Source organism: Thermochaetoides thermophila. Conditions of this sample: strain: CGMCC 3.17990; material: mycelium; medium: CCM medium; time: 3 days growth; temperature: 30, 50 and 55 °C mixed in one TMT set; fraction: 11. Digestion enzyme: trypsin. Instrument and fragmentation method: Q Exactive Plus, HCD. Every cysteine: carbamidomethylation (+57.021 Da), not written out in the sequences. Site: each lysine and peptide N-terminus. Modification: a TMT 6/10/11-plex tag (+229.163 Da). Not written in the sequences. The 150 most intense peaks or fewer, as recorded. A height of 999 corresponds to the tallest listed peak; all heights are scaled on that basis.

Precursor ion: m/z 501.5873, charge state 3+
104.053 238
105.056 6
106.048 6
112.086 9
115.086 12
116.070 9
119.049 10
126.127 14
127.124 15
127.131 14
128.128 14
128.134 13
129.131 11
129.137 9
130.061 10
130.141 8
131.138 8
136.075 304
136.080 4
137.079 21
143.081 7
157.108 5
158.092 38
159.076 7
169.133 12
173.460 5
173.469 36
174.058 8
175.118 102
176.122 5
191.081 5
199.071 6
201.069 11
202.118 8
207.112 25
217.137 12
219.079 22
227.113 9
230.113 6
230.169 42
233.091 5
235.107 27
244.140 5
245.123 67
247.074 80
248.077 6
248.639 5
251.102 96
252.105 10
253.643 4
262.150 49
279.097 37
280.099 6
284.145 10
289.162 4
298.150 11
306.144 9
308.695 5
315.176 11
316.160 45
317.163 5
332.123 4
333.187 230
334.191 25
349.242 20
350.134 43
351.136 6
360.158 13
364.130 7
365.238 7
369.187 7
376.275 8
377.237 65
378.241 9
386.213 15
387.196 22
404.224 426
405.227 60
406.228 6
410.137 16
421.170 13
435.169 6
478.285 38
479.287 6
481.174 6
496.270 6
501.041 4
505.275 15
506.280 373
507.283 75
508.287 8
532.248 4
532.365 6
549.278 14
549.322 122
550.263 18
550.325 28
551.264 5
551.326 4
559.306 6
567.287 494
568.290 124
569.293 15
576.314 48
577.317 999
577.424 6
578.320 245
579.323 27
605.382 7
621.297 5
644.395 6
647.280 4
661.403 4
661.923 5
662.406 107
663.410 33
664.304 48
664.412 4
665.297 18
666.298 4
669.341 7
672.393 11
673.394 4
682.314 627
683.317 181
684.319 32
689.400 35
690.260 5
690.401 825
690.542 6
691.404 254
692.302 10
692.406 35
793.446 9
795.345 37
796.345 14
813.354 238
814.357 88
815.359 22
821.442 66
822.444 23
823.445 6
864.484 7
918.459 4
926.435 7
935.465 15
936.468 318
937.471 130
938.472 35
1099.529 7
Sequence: FEALMDYAASR
Assignment confidence: 0.99
Mods: only the fixed ones
Theoretical neutral mass: 1501.7438 Da
Precursor mass error: -2.5 ppm
Intensity explained: 95%
Cleavages seen: 10 of 10
Taxon: Chaetomium thermophilum
Measured neutral mass: 1501.740 Da
Order taken from the database: none
Interpreted peaks: imm M (104.053), imm M iso1 (105.056), imm R-17 (112.086), int AA-28 (115.086), tag reporter (126.127), tag reporter (127.124), tag reporter (127.131), tag reporter (128.128), tag reporter (128.134), tag reporter (129.131), tag reporter (129.137), tag reporter (130.141), tag reporter (131.138), imm Y (136.075), imm Y iso1 (137.079), int AA (143.081), y(1)-18 (157.108), y(1)-17 (158.092), int AS (159.076), y(1) (175.118), y(1) iso1 (176.122), int YA-28 (207.112), int MD-28 (219.079), int AAS (230.113), whole tag (230.169), int YA (235.107), y(2)-18 (244.140), y(2)-17 (245.123), int MD (247.074), int MD iso1 (248.077), int DY-28 (251.102), int DY-28 iso1 (252.105), y(2) (262.150), int DY (279.097), int DY iso1 (280.099), y(5)^2+ (284.145), int YAA (306.144), y(3)-18 (315.176), y(3)-17 (316.160), y(3)-17 iso1 (317.163), y(3) (333.187), y(3) iso1 (334.191), a(1) (349.242), int DYA (350.134), int DYA iso1 (351.136), int LMD (360.158), b(1) (377.237), b(1) iso1 (378.241), y(4)-18 (386.213), y(4)-17 (387.196), y(4) (404.224), y(4) iso1 (405.227), y(4) iso2 (406.228), int MDY (410.137), int DYAA (421.170), a(2) (478.285), a(2) iso1 (479.287), int MDYA (481.174), b(2) (506.280), b(2) iso1 (507.283), b(2) iso2 (508.287), y(5)-18 (549.278), a(3) (549.322), y(5)-17 (550.263), a(3) iso1 (550.325), y(5)-17 iso1 (551.264), a(3) iso2 (551.326), b(3)-18 (559.306), y(5) (567.287), y(5) iso1 (568.290), y(5) iso2 (569.293), b(3) (577.317), b(3) iso1 (578.320), b(3) iso2 (579.323), a(4) (662.406), a(4) iso1 (663.410), y(6)-18 (664.304), a(4) iso2 (664.412), b(4)-18 (672.393), b(4)-18 iso1 (673.394), y(6) (682.314), y(6) iso1 (683.317), y(6) iso2 (684.319), b(4) (690.401), b(4) iso1 (691.404), b(4) iso2 (692.406), a(5) (793.446), y(7)-18 (795.345), y(7)-18 iso1 (796.345), y(7) (813.354), y(7) iso1 (814.357), y(7) iso2 (815.359), b(5) (821.442), b(5) iso1 (822.444), b(5) iso2 (823.445), b(6)-18 (918.459), y(8) (926.435), b(6) (936.468), b(6) iso1 (937.471), b(6) iso2 (938.472), b(7) (1099.529)